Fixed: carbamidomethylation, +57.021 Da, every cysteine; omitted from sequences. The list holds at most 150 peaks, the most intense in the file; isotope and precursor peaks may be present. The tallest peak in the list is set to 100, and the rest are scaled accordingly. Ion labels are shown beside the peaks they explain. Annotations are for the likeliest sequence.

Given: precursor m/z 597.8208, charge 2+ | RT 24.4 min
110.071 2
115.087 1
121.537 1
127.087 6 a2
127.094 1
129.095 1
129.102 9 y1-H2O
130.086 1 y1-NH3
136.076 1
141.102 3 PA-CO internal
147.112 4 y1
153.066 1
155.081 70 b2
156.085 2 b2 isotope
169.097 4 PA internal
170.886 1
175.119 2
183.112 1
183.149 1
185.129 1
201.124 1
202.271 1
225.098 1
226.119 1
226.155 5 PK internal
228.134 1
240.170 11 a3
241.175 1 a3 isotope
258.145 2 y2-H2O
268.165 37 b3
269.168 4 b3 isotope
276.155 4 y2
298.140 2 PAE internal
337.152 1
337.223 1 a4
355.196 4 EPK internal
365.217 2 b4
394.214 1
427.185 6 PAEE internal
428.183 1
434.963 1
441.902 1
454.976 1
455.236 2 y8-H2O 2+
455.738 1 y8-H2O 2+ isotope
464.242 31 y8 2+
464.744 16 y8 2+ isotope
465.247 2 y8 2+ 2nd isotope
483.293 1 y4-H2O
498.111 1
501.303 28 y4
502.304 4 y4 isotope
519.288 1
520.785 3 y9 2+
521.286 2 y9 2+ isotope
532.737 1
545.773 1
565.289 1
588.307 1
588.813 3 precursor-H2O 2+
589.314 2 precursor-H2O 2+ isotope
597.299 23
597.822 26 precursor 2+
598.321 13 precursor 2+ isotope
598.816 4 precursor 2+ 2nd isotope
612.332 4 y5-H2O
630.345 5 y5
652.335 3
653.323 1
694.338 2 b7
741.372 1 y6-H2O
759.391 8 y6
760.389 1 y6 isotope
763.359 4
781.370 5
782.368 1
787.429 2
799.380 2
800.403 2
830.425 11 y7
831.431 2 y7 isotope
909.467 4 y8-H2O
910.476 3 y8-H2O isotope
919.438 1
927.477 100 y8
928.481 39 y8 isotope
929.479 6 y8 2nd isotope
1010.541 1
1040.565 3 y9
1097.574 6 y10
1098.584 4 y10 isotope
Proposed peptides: {"PGLPAEEPKEK": "99%"}
Mods: none
Elemental formula: C53H87N13O18
Precursor error: -1.8 ppm
Intensity explained: 88%
Precursor neutral mass: 1193.627 Da

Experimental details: Source organism: Homo sapiens. The data were collected using HCD fragmentation.